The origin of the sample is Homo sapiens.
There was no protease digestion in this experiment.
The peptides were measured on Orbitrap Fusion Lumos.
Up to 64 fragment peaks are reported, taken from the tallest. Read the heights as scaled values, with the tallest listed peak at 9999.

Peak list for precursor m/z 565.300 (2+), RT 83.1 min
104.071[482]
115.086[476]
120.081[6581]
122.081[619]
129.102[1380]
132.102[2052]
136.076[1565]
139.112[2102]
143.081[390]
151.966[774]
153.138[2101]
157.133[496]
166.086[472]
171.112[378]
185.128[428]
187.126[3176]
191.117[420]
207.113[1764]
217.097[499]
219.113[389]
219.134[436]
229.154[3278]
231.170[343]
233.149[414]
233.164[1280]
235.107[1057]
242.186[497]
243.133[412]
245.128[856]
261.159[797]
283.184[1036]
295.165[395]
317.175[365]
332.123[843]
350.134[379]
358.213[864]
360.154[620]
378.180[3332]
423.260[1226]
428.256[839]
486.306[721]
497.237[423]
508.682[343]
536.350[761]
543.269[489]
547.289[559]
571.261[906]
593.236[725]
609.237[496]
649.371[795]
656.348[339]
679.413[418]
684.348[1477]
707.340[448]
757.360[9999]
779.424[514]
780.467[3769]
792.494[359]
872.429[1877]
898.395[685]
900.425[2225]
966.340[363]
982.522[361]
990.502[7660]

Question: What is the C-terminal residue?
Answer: L/I = leucine or isoleucine.

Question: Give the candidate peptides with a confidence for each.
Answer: FSDPFLKYL [firm]

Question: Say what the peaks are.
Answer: y1 +L (132.102) | y2 +Y (295.165) | y3 +K (423.260) | y6 +PFL (780.467) | y8 +SD (982.522) | b2 +FS (235.107) | b3 +D (350.134) | b6 +PFL (707.340) | b2-H2O (217.097) | b3-H2O (332.123) | a2 (207.113) | internal PFL (358.213) | internal DPF (360.154) | internal PFLK (486.306) | internal PFLKY (649.371) | immonium F (120.081) | immonium Y (136.076)

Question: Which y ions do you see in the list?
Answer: y1, y2, y3, y6 and y8.